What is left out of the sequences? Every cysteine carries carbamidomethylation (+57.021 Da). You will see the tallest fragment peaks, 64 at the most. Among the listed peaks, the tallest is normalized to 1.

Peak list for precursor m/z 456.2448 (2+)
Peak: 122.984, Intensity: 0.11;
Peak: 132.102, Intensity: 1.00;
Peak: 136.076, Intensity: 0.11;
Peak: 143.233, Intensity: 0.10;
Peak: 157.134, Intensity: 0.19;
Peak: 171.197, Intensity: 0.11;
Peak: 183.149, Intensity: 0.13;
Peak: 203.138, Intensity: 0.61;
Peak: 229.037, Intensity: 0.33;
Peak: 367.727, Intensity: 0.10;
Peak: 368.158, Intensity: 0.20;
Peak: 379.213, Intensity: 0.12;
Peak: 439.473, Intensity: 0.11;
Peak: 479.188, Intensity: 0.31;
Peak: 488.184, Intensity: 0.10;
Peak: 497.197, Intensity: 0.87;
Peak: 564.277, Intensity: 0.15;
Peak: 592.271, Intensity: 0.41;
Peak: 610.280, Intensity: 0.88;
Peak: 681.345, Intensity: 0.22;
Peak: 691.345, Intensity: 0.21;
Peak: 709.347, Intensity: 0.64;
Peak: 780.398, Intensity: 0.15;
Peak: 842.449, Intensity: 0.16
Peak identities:
- y1, 132.102
- y2, 203.138
- b3, 368.158
- b4, 497.197
- b5, 610.280
- b6, 709.347
- b4-H2O, 479.188
- b5-H2O, 592.271
- b6-H2O, 691.345
Assignment: ETHEIVAL
Probability: 85%
Lower-ranked matches: ETHEIVAI 10%
PTMs: none
Formula: C40H66N10O14
Monoisotopic mass: 910.4760 Da
Intensity explained: 70%
Bonds covered: 5 of 7
Residues the ladder does not order: E1-H3

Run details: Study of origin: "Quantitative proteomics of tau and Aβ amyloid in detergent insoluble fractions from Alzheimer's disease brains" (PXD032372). Sampled organism(s): Homo sapiens. Recorded for this sample: material: frontal cortex; clinical group: Alzheimer's disease. Proteins were subjected to digestion with trypsin. MS instrument: Orbitrap Eclipse | fragmentation: HCD.